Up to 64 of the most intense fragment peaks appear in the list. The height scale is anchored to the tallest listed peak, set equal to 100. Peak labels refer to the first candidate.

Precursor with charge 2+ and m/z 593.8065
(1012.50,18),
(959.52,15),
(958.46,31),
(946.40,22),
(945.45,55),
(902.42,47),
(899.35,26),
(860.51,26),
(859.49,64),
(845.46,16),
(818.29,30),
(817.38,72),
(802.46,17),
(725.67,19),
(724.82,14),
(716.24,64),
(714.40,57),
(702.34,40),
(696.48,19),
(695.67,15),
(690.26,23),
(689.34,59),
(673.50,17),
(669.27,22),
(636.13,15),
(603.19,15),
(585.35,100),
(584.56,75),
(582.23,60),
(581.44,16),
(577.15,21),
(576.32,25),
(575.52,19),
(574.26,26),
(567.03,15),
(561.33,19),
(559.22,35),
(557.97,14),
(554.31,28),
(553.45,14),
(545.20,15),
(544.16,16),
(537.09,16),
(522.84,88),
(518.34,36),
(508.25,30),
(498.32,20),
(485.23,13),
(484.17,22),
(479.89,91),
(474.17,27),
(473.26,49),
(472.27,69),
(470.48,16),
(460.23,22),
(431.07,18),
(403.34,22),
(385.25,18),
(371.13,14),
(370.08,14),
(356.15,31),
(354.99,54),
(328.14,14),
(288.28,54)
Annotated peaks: y9(2+) (522.84), prec-H2O(2+) (584.56), y7 (817.38), y8 (945.45), y2 (288.28), y6 (702.34), y4 (518.34), y7+i (818.29), b9 (899.35), y8+i (946.40), y3 (403.34), b7 (669.27), b10 (1012.50), y3-H2O (385.25), b4 (370.08)
Sequence: AAVQDIADDLR - 99%
Modifications: none; Molecular formula: C49H83N15O19; Theoretical neutral mass: 1185.5990 Da; Precursor error: -0.4 ppm; Explained intensity: 29%; Backbone bonds with an ion: 8 of 10; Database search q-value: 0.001; Taxon: Ceratopteris richardii; Precursor neutral mass: 1185.598 Da

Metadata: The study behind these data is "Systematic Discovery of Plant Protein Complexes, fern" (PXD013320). The sample is from Ceratopteris richardii. The sample: run type: fraction series; material: frond extract; extract: native extract, size exclusion chromatography. The enzyme used for digestion was trypsin. Instrument for these spectra: Orbitrap Fusion. MS2 resolution: low (0.5 m/z tolerance).